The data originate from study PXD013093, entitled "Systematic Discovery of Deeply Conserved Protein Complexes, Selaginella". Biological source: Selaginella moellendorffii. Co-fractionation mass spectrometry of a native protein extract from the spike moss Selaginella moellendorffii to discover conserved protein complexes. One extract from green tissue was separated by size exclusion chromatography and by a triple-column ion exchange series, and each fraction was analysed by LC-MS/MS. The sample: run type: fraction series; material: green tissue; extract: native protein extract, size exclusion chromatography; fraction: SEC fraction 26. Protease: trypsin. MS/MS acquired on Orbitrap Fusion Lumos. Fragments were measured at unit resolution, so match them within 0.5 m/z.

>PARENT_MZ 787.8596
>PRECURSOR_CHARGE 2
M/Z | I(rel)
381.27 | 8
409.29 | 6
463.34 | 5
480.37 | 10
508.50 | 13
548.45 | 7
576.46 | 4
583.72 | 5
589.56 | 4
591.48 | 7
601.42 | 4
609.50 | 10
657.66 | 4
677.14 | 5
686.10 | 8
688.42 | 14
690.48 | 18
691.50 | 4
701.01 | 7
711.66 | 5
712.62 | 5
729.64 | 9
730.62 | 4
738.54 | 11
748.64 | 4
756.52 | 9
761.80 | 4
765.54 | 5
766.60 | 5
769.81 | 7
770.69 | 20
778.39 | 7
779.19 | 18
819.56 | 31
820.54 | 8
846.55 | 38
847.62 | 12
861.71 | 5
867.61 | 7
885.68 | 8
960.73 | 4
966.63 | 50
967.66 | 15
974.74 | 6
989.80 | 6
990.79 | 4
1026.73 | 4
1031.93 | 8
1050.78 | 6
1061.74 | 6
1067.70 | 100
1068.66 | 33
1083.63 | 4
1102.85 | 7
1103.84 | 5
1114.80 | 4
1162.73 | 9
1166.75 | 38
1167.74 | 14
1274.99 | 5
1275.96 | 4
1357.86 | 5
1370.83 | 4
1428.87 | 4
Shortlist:
- GFGFVTFENDNEAK [almost certain, 99%]
Mods: none
Formula: C71H99N17O24
Precursor mass error: -0.2 ppm
Cleavages seen: 11 of 13
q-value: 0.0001
Precursor neutral mass: 1573.705 Da
Stretches of unproven order: G1-F2, N11-E12
Fragment annotation: 1067.70 y9, 966.63 y8, 1166.75 y10, 1068.66 y9 isotope, 819.56 y7, 779.19 precursor-H2O 2+, 690.48 y6, 967.66 y8 isotope, 1167.74 y10 isotope, 508.50 b5, 738.54 b7-H2O, 480.37 a5, 609.50 b6, 756.52 b7, 885.68 b8, 381.27 a4, 820.54 y7 isotope, 686.10 y12 2+, 867.61 b8-H2O, 591.48 b6-H2O, 409.29 b4, 1357.86 b12, 576.46 y5, 1114.80 b10, 1428.87 b13, 1370.83 y12, 657.66 y11 2+, 691.50 y6 isotope